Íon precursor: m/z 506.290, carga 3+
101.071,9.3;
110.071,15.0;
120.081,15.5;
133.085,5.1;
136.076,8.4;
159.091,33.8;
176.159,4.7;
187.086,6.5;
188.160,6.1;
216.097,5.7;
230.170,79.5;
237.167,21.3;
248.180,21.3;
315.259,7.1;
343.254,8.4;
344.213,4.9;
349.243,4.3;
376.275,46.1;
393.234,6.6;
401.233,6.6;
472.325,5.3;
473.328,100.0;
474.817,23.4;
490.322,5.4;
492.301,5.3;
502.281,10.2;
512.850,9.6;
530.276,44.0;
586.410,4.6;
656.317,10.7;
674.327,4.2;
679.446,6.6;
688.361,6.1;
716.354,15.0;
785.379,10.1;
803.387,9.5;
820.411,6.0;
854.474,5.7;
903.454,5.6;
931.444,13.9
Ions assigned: 376.275: y1 +K[TMT6plex], 473.328: y2 +P, 237.167: y2^2+, 586.410: y3 +L, 344.213: b1 +[TMT6plex]-N, 401.233: b2 +G, 530.276: b3 +E, 716.354: b4 +W, 803.387: b5 +S, 931.444: b6 +Q, 785.379: b5-H2O, 502.281: a3, 688.361: a4, 903.454: a6, 216.097: SQ internal, 101.071: imm. Q, 159.091: imm. W, 230.170: tag ion
First choice: [TMT6plex]-NGEWSQLPK[TMT6plex]
Reliability: 99%
Modified residues: a TMT 6/10/11-plex tag on the N-terminus and a TMT 6/10/11-plex tag on K9; Elemental formula: C63[13C]8H111N15[15N]2O19; Intensity explained: 69%; Bond coverage: 8 of 8; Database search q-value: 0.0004; Residues whose order the peaks leave open: none

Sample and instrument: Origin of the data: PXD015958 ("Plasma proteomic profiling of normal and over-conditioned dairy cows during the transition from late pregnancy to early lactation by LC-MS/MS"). Sample origin: Bos taurus. The study asks how the plasma proteome of dairy cows changes during the transition from late pregnancy to early lactation, and whether it differs between over-conditioned (high body condition score) and normal cows. Plasma from 5 cows per group at days -49, +7 and +21 relative to calving was measured by TMT 10plex quantitative proteomics, with a pooled internal standard in each plex. The protein sample was treated with trypsin for digestion. MS instrument: Q Exactive Plus.